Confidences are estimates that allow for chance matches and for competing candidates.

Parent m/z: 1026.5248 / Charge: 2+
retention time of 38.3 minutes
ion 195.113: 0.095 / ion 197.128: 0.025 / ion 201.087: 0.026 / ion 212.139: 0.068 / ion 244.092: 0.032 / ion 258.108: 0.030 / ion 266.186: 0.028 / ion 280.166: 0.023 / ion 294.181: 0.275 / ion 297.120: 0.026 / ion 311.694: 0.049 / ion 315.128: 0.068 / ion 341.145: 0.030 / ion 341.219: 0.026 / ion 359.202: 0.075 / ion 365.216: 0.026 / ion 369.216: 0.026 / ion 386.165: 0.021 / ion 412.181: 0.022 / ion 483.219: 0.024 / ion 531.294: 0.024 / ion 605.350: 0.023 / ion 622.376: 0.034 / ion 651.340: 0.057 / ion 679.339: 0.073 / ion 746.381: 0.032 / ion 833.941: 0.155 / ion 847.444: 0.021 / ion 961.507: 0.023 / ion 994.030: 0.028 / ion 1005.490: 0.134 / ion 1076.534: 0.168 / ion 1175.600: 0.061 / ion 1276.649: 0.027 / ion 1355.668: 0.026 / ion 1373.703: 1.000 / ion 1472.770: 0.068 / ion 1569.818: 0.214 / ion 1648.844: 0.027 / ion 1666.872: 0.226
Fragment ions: [(195.113, "int(PP)"), (197.128, "int(PV)"), (201.087, "int(EA)"), (244.092, "int(GGE)"), (258.108, "int(GEA)"), (294.181, "int(PPV)"), (297.120, "b4-H2O+"), (315.128, "b4+"), (359.202, "y3+"), (365.216, "int(APPV)"), (386.165, "b5+"), (483.219, "b6+"), (531.294, "y5+"), (679.339, "b8+"), (746.381, "y7+"), (833.941, "y17++"), (1005.490, "y10+"), (1076.534, "y11+"), (1175.600, "y12+"), (1276.649, "y13+"), (1373.703, "y14+"), (1472.770, "y15+"), (1569.818, "y16+"), (1648.844, "y17-H2O+"), (1666.872, "y17+")]
Best match: AGGEAPPVPTVASATSQTAPSR
Match confidence: almost certain, 99%
Elemental formula: C86H142N26O32
Calculated monoisotopic mass: 2051.0283 Da
Explained intensity: 86%
Bonds covered: 12 of 21
Protein match: Uncharacterized protein (LMXM_04_1180, E9AK99)
Protein positions: 1877-1898
Measured neutral mass: 2051.035 Da
Order taken from the database: A1-E4, S13-T15, S16-Q17, T18-A19, P20-R22

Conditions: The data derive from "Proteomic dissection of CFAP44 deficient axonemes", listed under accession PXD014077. Species sampled: Leishmania mexicana MHOM/GT/2001/U1103. Experimental condition: strain: MHOM/GT/2001/U1103 Cas9 T7; material: flagellar skeletons (axonemes) of promastigotes; genotype: parental (Cas9 T7); extract: detergent- and salt-insoluble flagellar skeleton fraction. The digest was prepared with trypsin. Acquired on Q Exactive with HCD.